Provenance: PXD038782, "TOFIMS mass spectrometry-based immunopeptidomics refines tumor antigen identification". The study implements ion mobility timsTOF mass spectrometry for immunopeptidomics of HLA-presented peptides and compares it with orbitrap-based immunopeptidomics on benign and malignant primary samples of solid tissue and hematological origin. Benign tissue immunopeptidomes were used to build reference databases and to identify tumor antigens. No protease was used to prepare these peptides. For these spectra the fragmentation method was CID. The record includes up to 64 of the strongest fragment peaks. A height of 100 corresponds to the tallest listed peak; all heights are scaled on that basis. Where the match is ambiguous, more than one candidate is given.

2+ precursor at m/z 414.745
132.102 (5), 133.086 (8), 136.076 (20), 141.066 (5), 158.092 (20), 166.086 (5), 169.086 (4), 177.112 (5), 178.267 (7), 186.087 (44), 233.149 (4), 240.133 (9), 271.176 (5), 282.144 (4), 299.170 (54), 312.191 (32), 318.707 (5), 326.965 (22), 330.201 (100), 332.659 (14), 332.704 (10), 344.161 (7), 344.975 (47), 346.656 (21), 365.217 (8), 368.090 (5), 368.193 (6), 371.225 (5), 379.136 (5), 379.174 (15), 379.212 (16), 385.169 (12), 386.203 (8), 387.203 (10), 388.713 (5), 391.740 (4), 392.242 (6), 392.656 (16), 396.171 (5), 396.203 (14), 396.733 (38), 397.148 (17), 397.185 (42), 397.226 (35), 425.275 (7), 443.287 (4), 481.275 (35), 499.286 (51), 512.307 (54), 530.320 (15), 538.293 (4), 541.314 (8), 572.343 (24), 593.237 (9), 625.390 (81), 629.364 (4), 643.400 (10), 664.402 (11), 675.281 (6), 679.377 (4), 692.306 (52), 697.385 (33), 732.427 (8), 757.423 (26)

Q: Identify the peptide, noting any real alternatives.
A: NAISLPTI
Conf.: 0.99
Lower-ranked matches: nothing close

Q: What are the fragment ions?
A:
y1	132.102
y2	233.149
y3	330.201
y4	443.287
y5	530.320
y6	643.400
b2	186.087
b3	299.170
b4	386.203
b5	499.286
b7	697.385
y3-H2O	312.191
y4-H2O	425.275
y5-H2O	512.307
y6-H2O	625.390
b3-NH3	282.144
b4-H2O	368.193
b5-H2O	481.275
b7-H2O	679.377
a2	158.092
a3	271.176

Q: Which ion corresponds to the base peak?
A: The ion observed at m/z 330.201 is y3. It represents the last 3 residues (PTI), charge 1+.